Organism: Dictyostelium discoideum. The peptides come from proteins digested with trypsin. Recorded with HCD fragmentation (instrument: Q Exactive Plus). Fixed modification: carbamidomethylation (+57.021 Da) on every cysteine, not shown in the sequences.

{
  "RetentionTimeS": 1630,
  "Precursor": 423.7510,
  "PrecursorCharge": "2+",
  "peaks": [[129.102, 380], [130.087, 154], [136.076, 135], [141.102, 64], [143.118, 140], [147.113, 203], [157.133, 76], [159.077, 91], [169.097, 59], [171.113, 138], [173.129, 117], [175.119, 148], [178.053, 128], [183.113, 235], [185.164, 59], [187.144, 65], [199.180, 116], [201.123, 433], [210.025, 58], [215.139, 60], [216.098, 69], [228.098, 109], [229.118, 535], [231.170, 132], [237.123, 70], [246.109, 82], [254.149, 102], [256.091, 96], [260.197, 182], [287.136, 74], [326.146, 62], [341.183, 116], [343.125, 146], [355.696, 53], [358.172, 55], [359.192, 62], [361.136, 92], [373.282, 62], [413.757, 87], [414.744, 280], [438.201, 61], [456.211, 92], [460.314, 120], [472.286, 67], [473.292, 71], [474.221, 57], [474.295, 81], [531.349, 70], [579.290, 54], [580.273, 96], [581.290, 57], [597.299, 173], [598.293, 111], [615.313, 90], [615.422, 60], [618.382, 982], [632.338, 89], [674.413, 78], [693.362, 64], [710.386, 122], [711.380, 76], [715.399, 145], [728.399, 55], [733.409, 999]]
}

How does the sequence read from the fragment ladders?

For the precursor at m/z 423.7510 in charge state 2+, the neutral mass is 845.487 Da.

With water plus a proton (19.018) as the starting point, the y ladder from the C-terminus reads:
y1 147.113: +128.095 = K
y2 260.197: +113.084 = L/I
y3 373.282: +113.085 = L/I
y4 460.314: +87.032 = S
y5 531.349: +71.035 = A
y6 618.382: +87.033 = S
y7 733.409: +115.027 = D
End of the y ladder to MH+: 113.09 = L/I

b series, read from the N-terminus, starting from a proton (1.007):
b2 229.118: +228.111 = tentatively D + L/I, or E + V, or M + P, order unknown
b? 474.221: +245.103 = tentatively M + N, order unknown
Step from the last b ion to MH+ less water: 354.26 = a stretch of undetermined residues

The peptide comes out as IDSASLLK, calculated mass 845.486 Da. Caveat: nothing in these steps tells L from I.

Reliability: confident, 99%
Peak assignments: 129.102 (y1-18) | 130.087 (y1-17) | 147.113 (y1) | 159.077 (SA internal) | 201.123 (a2) | 228.098 (SAS-18 internal) | 229.118 (b2) | 246.109 (SAS internal) | 260.197 (y2) | 359.192 (SASL internal) | 361.136 (DSAS internal) | 373.282 (y3) | 414.744 (p-18^2) | 456.211 (b5-18) | 460.314 (y4) | 474.221 (b5) | 531.349 (y5) | 618.382 (y6) | 715.399 (y7-18) | 733.409 (y7)